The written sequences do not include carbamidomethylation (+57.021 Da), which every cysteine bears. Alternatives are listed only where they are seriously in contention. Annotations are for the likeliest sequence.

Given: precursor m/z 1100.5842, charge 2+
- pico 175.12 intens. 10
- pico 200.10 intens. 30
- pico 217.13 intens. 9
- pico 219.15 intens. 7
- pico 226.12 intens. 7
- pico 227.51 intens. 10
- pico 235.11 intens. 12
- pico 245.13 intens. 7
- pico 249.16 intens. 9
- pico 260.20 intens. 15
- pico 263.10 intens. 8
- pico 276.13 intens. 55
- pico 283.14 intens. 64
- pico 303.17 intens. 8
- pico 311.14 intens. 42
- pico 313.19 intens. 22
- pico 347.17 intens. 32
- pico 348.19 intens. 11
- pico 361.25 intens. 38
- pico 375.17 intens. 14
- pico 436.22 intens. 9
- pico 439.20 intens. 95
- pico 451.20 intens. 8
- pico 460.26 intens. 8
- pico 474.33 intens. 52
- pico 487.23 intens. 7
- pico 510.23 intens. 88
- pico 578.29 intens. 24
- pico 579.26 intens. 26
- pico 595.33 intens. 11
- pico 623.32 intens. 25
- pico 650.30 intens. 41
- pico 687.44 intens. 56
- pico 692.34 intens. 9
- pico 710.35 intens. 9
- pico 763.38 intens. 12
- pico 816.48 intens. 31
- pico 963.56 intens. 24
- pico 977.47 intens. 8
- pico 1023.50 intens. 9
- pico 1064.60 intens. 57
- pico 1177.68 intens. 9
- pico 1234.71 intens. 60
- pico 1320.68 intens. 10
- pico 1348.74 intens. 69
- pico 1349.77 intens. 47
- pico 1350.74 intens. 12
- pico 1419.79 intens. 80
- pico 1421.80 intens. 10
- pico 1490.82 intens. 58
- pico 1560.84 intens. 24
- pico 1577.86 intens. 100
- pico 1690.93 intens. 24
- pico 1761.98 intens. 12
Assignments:
- y2 +IK, 260.20
- y3 +T, 361.25
- y4 +L, 474.33
- y7 +GGV, 687.44
- y8 +E, 816.48
- y9 +F, 963.56
- y10 +T, 1064.60
- y11 +I, 1177.68
- y12 +G, 1234.71
- y13 +N, 1348.74
- y14 +A, 1419.79
- y15 +A, 1490.82
- y16 +S, 1577.86
- y17 +L, 1690.93
- y18 +A, 1761.98
- b2 +YF, 311.14
- b3 +Q, 439.20
- b4 +A, 510.23
- b5 +L, 623.32
- b6 +S, 710.35
- b10, 1023.50
- y16-NH3, 1560.84
- b6-H2O, 692.34
- b7-H2O, 763.38
- a2, 283.14
- int QA, 200.10
- int FQ, 276.13
- int QAL, 313.19
- int FQA, 347.17
- int FQAL, 460.26
Match: YFQALSAANGITFEGGVLTIK (prob. 99%)
Modifications: none
Precursor mass error: -1.7 ppm
Matched intensity: 79%
Protein match: DUF306 domain-containing protein (Pden_2839, A1B5X9)
Protein's organism: Paracoccus denitrificans
Neutral mass: 2199.154 Da

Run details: Source species: Paracoccus denitrificans PD1222. Recorded for this sample: strain: PD1222; material: cells; time: mid-exponential phase; extract: SDS lysate, tryptic peptides (SP3). Protein cleavage by trypsin. Measurements were performed with Q Exactive as the instrument.